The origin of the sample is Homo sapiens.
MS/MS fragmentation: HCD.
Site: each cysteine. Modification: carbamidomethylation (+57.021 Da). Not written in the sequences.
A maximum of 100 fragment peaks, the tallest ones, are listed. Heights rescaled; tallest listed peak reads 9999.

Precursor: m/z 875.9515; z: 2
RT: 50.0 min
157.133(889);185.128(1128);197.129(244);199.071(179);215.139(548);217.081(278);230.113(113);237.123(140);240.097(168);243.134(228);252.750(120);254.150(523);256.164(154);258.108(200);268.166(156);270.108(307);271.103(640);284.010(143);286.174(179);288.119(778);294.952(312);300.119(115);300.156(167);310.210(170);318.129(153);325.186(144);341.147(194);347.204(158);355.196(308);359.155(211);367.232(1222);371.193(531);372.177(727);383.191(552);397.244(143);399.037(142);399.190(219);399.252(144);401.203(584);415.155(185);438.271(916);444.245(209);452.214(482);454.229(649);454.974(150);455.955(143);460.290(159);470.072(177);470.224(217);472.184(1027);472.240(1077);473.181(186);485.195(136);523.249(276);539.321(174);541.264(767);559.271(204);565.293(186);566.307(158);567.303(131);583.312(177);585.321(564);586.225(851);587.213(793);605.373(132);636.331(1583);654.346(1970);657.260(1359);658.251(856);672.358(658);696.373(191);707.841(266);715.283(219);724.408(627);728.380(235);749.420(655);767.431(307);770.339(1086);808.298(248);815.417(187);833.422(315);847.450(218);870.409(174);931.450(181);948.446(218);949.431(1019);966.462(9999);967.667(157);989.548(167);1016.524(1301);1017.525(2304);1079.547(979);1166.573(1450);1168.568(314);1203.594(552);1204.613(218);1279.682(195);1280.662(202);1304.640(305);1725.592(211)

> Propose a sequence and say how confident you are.
AIADTLSIPVIANGGSHD, probability 99%

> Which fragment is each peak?
966.462 -> y10, 654.346 -> b7-H2O, 1166.573 -> y12, 657.260 -> y7, 185.128 -> b2, 770.339 -> y8, 472.240 -> b5, 472.184 -> y5, 949.431 -> y10-NH3, 1079.547 -> y11, 157.133 -> a2, 586.225 -> y6, 288.119 -> ADT internal, 672.358 -> b7, 454.229 -> b5-H2O, 271.103 -> y2, 401.203 -> IADT internal, 585.321 -> b6, 215.139 -> TL internal, 371.193 -> b4, 270.108 -> ADT-H2O internal, 767.431 -> b8-H2O, 217.081 -> DT internal, 197.129 -> PV internal, 948.446 -> y10-H2O, 444.245 -> a5, 1279.682 -> y13, 415.155 -> y4, 199.071 -> DT-H2O internal, 310.210 -> IPV internal, 300.156 -> IAD internal, 256.164 -> b3, 397.244 -> SIPV internal, 567.303 -> b6-H2O

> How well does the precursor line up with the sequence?
Theory gives m/z 875.9521; the error is then -0.7 ppm.

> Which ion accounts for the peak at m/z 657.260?
The ion y7 accounts for m/z 657.260: the last 7 residues (ANGGSHD), charge 1+.

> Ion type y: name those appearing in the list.
y2, y4, y5, y6, y7, y8, y10, y11, y12 and y13.

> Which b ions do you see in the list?
b2, b3, b4, b5, b6 and b7.